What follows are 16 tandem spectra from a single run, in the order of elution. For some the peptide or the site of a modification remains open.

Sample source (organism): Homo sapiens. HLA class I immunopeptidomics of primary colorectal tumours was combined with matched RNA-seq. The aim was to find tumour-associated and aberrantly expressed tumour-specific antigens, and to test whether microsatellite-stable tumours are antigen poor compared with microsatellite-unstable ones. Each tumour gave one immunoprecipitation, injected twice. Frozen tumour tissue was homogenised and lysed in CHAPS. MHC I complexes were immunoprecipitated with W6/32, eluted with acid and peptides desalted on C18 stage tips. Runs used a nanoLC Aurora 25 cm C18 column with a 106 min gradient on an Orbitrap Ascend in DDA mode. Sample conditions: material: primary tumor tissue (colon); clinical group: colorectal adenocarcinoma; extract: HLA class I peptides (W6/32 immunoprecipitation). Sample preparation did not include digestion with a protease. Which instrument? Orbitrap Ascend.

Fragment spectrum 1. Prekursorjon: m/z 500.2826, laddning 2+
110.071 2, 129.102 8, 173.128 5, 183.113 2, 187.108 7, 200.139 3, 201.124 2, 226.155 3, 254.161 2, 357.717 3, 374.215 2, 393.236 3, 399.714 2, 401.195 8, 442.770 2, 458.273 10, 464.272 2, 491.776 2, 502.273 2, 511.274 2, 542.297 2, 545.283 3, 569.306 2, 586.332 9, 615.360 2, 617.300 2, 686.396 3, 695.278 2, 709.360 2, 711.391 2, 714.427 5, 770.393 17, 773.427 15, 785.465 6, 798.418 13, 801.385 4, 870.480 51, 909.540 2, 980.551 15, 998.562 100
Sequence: DVAKQPVSR 99%
Calculated monoisotopic mass: 998.5509 Da | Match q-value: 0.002 | Species: Homo sapiens | Order not fixed by the main ion series: P6-R9
Identified fragments:
187.108,a2
357.717,y6 2+
393.236,y7 2+
442.770,y8 2+
458.273,y4
491.776,parent-NH3 2+
542.297,b5
569.306,y5-NH3
586.332,y5
714.427,y6
785.465,y7
Further peaks fit a co-eluting peptide: KPSAIQQRA, 2+, precursor 499.79. Ions: b2 226.155, y3 374.215, y4 502.273, y5 615.360, y6 686.396, y7 773.427, y8 870.480

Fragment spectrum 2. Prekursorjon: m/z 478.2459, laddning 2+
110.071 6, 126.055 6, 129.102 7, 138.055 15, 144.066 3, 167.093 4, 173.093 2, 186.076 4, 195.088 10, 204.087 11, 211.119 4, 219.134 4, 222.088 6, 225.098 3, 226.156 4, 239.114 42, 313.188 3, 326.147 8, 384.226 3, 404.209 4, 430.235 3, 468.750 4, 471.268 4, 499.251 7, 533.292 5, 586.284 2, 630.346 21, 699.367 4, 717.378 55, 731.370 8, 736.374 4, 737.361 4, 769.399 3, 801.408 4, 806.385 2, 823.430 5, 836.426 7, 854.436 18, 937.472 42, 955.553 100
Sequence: THSPKADSL 99%
Calculated monoisotopic mass: 954.4771 Da | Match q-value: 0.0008 | Species: Homo sapiens | Order not fixed by the main ion series: K5-D7, S8-L9
Identified fragments:
110.071,imm(H)
211.119,a2
219.134,y2
225.098,internal HS
226.156,internal PK
239.114,b2
313.188,internal SPK
326.147,b3
384.226,internal SPKA
499.251,internal PKADS
533.292,y5
630.346,y6
699.367,y7-H2O
717.378,y7
737.361,b7
806.385,b8-H2O
836.426,y8-H2O
854.436,y8

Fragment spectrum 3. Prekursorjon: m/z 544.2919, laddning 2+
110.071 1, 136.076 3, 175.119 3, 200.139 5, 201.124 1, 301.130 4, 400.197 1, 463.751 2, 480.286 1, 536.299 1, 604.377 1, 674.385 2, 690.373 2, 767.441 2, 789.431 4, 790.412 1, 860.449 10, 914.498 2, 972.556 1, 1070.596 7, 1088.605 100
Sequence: NIADIEEKR 90%
Calculated monoisotopic mass: 1086.5669 Da | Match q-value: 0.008 | Species: Homo sapiens | Order not fixed by the main ion series: N1-I2, A3-D4, I5-K8
Identified fragments:
175.119,y1
200.139,a2
674.385,y5
860.449,y7

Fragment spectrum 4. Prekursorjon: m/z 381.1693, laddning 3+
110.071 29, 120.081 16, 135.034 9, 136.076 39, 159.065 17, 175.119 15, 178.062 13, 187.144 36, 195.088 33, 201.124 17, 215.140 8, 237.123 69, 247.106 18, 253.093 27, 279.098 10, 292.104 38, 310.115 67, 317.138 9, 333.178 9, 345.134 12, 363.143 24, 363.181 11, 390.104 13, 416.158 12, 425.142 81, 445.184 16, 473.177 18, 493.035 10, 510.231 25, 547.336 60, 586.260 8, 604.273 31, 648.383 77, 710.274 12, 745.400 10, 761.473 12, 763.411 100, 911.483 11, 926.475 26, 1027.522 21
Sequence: GHDDLGDHYL 99%
Calculated monoisotopic mass: 1140.4836 Da | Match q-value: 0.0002 | Species: Homo sapiens | Order not fixed by the main ion series: G1-H2, G6-D7, H8-L10
Identified fragments:
110.071,imm(H)
136.076,imm(Y)
195.088,b2
292.104,b3-H2O
310.115,b3
416.158,internal DHY
425.142,b4
473.177,internal GDHY
586.260,y5-H2O
604.273,y5
710.274,b7
Further peaks fit a co-eluting peptide: ITYDTPFKR, 3+, precursor 380.87. Ions: y1 175.119, b2 215.140, y4 547.336, y5 648.383, y6 763.411, y7 926.475, y8 1027.522

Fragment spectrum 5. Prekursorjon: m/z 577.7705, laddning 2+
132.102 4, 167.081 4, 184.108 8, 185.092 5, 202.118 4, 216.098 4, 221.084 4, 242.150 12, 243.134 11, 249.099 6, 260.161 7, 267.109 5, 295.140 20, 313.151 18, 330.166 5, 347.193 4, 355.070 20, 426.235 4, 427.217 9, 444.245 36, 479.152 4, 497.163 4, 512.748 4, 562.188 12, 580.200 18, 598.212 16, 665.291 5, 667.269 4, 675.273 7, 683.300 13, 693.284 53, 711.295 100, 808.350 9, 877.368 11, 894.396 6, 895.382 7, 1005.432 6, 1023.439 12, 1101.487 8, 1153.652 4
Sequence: EHDDTLPSQL 99%
Calculated monoisotopic mass: 1153.5251 Da | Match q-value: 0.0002 | Species: Homo sapiens | Order not fixed by the main ion series: E1-H2
Identified fragments:
132.102,y1
167.081,internal PS-H2O
185.092,internal PS
216.098,internal SQ
242.150,y2-H2O
243.134,y2-NH3
249.099,b2-H2O
260.161,y2
267.109,b2
295.140,internal PSQ-H2O
313.151,internal PSQ
330.166,y3-NH3
347.193,y3
426.235,y4-H2O
427.217,y4-NH3
444.245,y4
479.152,b4-H2O
497.163,b4
580.200,b5-H2O
598.212,b5
683.300,a6
693.284,b6-H2O
711.295,b6
808.350,b7
877.368,b8-H2O
895.382,b8
1005.432,b9-H2O
1023.439,b9

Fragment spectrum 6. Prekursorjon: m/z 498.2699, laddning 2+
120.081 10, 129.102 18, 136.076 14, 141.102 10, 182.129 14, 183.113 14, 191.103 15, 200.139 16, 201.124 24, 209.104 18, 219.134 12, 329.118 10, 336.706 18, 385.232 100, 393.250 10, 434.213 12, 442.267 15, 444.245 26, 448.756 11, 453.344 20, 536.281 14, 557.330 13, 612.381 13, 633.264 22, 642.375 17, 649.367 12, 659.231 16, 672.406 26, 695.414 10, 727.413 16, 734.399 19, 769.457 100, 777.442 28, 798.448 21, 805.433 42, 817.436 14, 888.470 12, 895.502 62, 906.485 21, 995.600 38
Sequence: APGRFIYTA 90%
Calculated monoisotopic mass: 994.5236 Da | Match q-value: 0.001 | Species: Homo sapiens | Order not fixed by the main ion series: A1-I6
Identified fragments:
120.081,imm(F)
136.076,imm(Y)
141.102,a2
191.103,y2
642.375,b6
777.442,a7
805.433,b7
888.470,b8-H2O
906.485,b8

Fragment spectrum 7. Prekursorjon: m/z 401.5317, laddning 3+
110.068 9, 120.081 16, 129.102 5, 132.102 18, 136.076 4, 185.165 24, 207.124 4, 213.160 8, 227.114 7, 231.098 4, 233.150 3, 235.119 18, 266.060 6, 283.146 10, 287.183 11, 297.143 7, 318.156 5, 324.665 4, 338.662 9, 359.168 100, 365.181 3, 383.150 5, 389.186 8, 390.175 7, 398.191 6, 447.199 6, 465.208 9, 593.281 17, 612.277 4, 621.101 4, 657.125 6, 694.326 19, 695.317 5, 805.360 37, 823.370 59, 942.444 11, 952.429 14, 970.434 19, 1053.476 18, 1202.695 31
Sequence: SRDPHTEFTL 99%
Calculated monoisotopic mass: 1201.5728 Da | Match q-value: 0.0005 | Species: Homo sapiens | Order not fixed by the main ion series: S1-D3, P4-H5
Identified fragments:
120.081,imm(F)
132.102,y1
207.124,internal PH-CO
227.114,b2-NH3
231.098,internal TE
233.150,y2
235.119,internal PH
297.143,b5 2+
338.662,b6-H2O 2+
359.168,b3
365.181,y6-H2O 2+
465.208,internal PHTE
593.281,b5
612.277,internal PHTEF
694.326,b6
805.360,b7-H2O
823.370,b7
942.444,a8
952.429,b8-H2O
970.434,b8
1053.476,b9-H2O

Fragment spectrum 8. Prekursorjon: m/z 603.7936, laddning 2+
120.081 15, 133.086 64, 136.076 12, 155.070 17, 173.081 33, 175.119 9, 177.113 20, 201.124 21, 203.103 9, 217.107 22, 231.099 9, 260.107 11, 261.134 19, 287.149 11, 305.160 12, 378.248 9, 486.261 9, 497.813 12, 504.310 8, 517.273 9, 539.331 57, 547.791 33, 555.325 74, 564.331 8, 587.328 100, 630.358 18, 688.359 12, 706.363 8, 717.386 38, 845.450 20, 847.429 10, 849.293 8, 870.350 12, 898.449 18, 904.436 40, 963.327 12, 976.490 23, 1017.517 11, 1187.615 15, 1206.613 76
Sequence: ETMQSLNDRL 90%
Calculated monoisotopic mass: 1205.5710 Da | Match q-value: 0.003 | Order not fixed by the main ion series: E1-T2, N7-L10
Identified fragments:
203.103,a2
231.099,b2
517.273,y4
630.358,y5
717.386,y6
845.450,y7
976.490,y8

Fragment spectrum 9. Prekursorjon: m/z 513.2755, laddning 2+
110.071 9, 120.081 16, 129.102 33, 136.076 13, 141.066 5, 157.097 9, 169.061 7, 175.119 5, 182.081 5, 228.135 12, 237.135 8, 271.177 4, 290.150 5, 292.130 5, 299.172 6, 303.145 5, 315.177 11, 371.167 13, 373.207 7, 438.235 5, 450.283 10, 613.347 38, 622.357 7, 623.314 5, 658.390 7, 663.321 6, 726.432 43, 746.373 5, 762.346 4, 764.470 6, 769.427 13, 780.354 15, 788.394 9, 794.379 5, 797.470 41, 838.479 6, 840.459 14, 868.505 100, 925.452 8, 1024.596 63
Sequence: NAAFALKQY 90%
Calculated monoisotopic mass: 1024.5342 Da | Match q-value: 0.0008 | Species: Homo sapiens | Order not fixed by the main ion series: N1-A2, A5-L6, K7-Q8
Identified fragments:
120.081,imm(F)
136.076,imm(Y)
169.061,b2-NH3
182.081,y1
292.130,y2-H2O
438.235,y3
622.357,y5
769.427,y6
840.459,y7
Further peaks fit a co-eluting peptide: GVAALYKFR, 2+, precursor 512.80. Ions: b2 157.097, y1 175.119, b3 228.135, b4 299.172, y3 450.283, y4 613.347, y5 726.432, y6 797.470, y7 868.505

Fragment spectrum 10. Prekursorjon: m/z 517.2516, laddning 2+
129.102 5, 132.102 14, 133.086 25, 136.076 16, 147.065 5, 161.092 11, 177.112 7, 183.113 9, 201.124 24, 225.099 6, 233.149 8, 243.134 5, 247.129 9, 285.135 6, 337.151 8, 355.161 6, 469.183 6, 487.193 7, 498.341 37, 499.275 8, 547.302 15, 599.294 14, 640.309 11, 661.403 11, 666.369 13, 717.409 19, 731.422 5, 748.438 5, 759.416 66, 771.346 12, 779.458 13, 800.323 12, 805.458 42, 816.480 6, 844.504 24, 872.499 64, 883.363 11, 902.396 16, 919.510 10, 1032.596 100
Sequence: FHSNITSDL 90%
Calculated monoisotopic mass: 1032.4876 Da | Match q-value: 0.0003 | Species: Homo sapiens | Order not fixed by the main ion series: F1-H2, S3-I5, T6-S7
Identified fragments:
132.102,y1
247.129,y2
285.135,b2
469.183,b4-NH3
599.294,b5
902.396,b8

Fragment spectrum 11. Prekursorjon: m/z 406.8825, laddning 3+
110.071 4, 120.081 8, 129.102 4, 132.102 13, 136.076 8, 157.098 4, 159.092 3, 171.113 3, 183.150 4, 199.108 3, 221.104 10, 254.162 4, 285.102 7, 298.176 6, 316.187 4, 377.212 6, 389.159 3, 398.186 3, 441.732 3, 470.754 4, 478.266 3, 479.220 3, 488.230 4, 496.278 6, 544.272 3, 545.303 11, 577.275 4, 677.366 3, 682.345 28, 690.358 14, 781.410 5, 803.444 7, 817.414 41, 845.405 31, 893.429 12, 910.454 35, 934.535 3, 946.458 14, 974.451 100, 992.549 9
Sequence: M[Oxidation]HLRQYELL 99%
Calculated monoisotopic mass: 1217.6227 Da | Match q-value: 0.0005 | Species: Homo sapiens | Order not fixed by the main ion series: M1-H2, R4-Q5
Identified fragments:
110.071,imm(H)
132.102,y1
136.076,imm(Y)
221.104,b2-CH4SO
285.102,b2
398.186,b3
479.220,b7-NH3 2+
544.272,b8 2+
577.275,internal RQYE
682.345,b5
781.410,b6-CH4SO
803.444,y6-H2O
817.414,a6
845.405,b6
910.454,b7-CH4SO
934.535,y7
946.458,a7
974.451,b7

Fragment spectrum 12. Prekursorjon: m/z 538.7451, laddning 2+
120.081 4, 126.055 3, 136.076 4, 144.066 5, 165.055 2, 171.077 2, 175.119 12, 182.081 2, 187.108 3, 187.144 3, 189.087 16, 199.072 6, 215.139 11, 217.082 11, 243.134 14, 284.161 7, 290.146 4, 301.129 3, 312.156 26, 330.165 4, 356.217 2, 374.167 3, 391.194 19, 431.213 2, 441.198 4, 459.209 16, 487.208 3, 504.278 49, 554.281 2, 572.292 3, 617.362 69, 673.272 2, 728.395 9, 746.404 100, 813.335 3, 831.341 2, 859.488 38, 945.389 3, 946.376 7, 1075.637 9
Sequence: YHWADGTNI 90%
Calculated monoisotopic mass: 1075.4723 Da | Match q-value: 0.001 | Order not fixed by the main ion series: Y1-H2, A4-D5, G6-T7
Identified fragments:
136.076,imm(Y)
301.129,b2
330.165,y3-NH3
459.209,a3
487.208,b3
673.272,b5
813.335,b7-H2O
831.341,b7
945.389,b8
Further peaks fit a co-eluting peptide: DTIEIITDR, 2+, precursor 538.29. Ions: y1 175.119, b2 217.082, y2 290.146, y3 391.194, y4 504.278, b5 572.292, y5 617.362, y6 746.404, y7 859.488

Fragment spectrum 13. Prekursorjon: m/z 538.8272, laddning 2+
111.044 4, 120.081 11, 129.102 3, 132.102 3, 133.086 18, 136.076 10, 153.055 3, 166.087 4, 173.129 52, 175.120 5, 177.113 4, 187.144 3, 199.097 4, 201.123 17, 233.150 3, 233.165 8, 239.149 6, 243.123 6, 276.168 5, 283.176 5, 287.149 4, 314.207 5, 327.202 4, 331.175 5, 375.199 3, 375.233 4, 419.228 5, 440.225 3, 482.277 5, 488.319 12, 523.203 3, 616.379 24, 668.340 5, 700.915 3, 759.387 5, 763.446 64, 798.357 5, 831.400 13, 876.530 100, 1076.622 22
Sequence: TVIFQIVTR 98%
Calculated monoisotopic mass: 1075.6390 Da | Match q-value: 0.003 | Species: Homo sapiens | Order not fixed by the main ion series: T1-V2
Identified fragments:
120.081,imm(F)
173.129,a2
175.120,y1
201.123,b2
276.168,y2
314.207,b3
375.233,y3
488.319,y4
616.379,y5
763.446,y6
876.530,y7

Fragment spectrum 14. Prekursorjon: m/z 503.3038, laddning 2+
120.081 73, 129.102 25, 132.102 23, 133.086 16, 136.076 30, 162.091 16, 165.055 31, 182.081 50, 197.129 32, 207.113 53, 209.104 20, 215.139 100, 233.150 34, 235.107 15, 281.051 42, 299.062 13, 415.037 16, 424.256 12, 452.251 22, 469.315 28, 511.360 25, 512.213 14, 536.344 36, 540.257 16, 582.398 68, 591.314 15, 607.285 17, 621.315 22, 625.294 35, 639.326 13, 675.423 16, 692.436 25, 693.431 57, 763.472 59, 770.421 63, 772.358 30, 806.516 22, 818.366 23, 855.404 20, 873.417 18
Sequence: EIAGVKLLY 99%
Calculated monoisotopic mass: 1004.5906 Da | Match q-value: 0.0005 | Species: Homo sapiens | Order not fixed by the main ion series: E1-I2, G4-V5, K6-L8
Identified fragments:
136.076,imm(Y)
182.081,y1
215.139,a2
452.251,b5-H2O
536.344,y4
692.436,y6
693.431,b7-H2O
763.472,y7
806.516,b8-H2O

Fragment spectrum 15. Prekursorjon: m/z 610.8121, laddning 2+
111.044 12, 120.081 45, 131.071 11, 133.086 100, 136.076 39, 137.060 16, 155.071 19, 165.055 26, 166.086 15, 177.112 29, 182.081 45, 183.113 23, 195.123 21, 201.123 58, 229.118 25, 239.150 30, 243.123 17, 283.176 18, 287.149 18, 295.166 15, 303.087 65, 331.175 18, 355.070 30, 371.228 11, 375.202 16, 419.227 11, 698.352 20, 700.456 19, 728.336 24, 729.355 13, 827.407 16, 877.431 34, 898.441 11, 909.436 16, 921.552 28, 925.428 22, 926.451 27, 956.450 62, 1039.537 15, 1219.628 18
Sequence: EVLDIQNNLY 80%; or none of these 20%
Identified fragments:
136.076,imm(Y)
182.081,y1
201.123,a2
229.118,b2
295.166,y2
909.436,b8-NH3
926.451,b8
1039.537,b9

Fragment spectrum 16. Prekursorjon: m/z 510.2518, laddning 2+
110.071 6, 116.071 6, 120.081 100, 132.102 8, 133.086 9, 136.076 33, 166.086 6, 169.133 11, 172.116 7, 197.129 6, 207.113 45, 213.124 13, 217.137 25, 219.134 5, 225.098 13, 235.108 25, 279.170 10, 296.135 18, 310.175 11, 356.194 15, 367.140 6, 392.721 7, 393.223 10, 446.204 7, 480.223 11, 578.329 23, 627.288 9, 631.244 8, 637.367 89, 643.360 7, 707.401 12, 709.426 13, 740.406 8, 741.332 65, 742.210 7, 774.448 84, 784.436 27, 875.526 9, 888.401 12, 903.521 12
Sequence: SHAPSFNFL 99%
Calculated monoisotopic mass: 1018.4872 Da | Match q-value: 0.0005 | Species: Homo sapiens | Order not fixed by the main ion series: S1-H2, P4-S5
Identified fragments:
110.071,imm(H)
120.081,imm(F)
132.102,y1
225.098,b2
279.170,y2
296.135,b3
446.204,internal PSFN
480.223,b5
627.288,b6
741.332,b7
888.401,b8